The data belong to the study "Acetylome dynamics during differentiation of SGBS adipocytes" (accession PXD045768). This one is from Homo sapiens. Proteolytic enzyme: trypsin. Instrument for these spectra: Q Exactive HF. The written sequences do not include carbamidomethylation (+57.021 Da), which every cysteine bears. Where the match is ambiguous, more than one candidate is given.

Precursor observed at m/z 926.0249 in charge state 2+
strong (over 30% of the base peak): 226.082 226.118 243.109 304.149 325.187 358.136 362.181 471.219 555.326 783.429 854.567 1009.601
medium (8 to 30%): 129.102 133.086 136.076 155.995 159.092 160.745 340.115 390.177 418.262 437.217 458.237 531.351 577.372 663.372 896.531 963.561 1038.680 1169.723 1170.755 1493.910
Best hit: NQDPQVMLAPLISIALK
How sure: 0.90
Not ruled out: none
Elemental formula: C83H143N21O24S
Matched intensity: 36%
Cleavages seen: 6 of 16
Organism: Homo sapiens
Measured neutral mass: 1850.035 Da
Termini: one end was not made by the enzyme
Order taken from the database: N1-Q2, P4-V6, L8-A9, P10-I12, S13-K17
Peaks accounted for: 531.351 (y(5)) | 854.567 (y(8)) | 1038.680 (y(10)) | 1169.723 (y(11)) | 1493.910 (y(14)) | 243.109 (b(2)) | 358.136 (b(3)) | 129.102 (y(1)-H2O) | 226.082 (b(2)-NH3) | 325.187 (internal-PQV)